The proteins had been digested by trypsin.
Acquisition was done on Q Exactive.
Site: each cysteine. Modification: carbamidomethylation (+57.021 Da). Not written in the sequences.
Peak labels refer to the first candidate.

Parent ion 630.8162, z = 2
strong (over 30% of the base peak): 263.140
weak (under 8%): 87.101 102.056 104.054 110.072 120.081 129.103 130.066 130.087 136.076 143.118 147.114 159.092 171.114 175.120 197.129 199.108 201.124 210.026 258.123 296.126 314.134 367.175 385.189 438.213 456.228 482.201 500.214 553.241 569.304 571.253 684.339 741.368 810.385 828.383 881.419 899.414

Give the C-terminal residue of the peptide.
Phenylalanine (F).

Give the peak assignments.
ion	m/z
y2+	263.14
b3+	314.13
b4+	500.21
b5+	571.25
b6+	684.34
b7+	741.37
b8+	828.38
b9+	899.41
b3-H2O+	296.13
b4-H2O+	482.20
b5-H2O+	553.24
b8-H2O+	810.39
b9-H2O+	881.42
int(LG-CO)	143.12
int(LG)	171.11
int(VP)	197.13
int(PT)	199.11
int(WA)	258.12
int(PTW-H2O)	367.18
int(PTW)	385.19
int(PTWA)	456.23
Imm-F	120.08
Imm-W	159.09

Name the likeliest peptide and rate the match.
DPTWALGSAVPF
Certainty: 99%
Could also be: none

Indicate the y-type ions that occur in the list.
y2.

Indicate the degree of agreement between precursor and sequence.
Using the theoretical m/z of 630.8166, one obtains an error of -0.6 ppm.

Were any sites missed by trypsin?
No missed cleavages.